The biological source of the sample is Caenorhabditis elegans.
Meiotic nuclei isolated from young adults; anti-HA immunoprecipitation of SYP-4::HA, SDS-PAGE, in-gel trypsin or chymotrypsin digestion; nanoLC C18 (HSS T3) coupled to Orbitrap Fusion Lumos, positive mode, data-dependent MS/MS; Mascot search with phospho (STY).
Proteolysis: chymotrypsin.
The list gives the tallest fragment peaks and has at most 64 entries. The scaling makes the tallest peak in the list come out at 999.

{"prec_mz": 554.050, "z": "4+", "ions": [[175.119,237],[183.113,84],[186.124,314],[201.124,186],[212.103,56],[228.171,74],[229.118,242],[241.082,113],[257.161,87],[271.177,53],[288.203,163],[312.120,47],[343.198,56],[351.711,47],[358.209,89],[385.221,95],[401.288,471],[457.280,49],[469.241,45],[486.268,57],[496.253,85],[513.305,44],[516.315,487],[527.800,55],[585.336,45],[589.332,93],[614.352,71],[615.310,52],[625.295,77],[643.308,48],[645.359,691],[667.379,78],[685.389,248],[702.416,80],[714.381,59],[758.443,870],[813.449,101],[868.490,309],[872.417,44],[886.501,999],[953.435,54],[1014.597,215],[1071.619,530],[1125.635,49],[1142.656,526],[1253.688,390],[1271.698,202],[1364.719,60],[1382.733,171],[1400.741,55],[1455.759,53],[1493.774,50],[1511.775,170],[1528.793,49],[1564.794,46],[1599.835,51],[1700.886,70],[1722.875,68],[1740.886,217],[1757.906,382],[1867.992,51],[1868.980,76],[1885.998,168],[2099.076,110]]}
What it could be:
1) IDVKGTAQEEAGKQIEDIIR 0.99
Molecular formula: C94H161N27O34 | Monoisotopic mass: 2212.1699 Da | Intensity explained: 87% | Backbone bonds with an ion: 18 of 19 | Protein match: phytanoyl-CoA dioxygenase (phyh-1, O62514) | Position in protein: 274-293 | Observed mass: 2212.171 Da | Termini: one end was not made by the enzyme
Marked peaks:
y1	175.119
int(KG)	186.124
a2	201.124
int(VK)	228.171
b2	229.118
int(KQ)	257.161
y2-NH3	271.177
y2	288.203
b7++	343.198
int(KGTA)	358.209
int(AGKQ)	385.221
y3	401.288
b5	513.305
y4	516.315
y9-NH3++	527.800
b6	614.352
y5	645.359
b7-H2O	667.379
b7	685.389
y6	758.443
b8	813.449
y7-H2O	868.490
y7	886.501
y8	1014.597
y9	1071.619
y10-NH3	1125.635
y10	1142.656
y11-H2O	1253.688
y11	1271.698
y12-H2O	1382.733
y12	1400.741
b14	1455.759
y13-NH3	1511.775
y13	1528.793
y14	1599.835
y15	1700.886
y16-NH3	1740.886
y16	1757.906
y17-H2O	1867.992
y17-NH3	1868.980
y17	1885.998